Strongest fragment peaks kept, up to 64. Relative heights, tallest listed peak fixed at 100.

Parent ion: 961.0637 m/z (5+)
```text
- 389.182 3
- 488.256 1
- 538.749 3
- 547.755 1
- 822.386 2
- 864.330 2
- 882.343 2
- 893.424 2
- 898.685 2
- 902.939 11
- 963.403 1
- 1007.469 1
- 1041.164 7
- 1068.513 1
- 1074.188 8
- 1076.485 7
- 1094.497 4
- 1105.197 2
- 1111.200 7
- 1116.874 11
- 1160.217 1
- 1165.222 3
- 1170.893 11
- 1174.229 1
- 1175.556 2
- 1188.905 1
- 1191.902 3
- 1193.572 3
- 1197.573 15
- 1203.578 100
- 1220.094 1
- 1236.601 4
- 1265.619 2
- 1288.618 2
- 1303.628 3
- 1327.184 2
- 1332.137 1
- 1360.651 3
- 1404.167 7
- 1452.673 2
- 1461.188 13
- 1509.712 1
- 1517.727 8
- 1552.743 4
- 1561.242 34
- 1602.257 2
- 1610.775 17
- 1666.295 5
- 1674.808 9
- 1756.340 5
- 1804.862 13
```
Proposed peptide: no reliable match
Measured neutral mass: 4800.282 Da

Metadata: The sample material stems from Arabidopsis thaliana. Conditions of this sample: material: rosette leaf, StrepTactin affinity eluate. Cleavage enzyme: trypsin. The spectra were recorded on Q Exactive.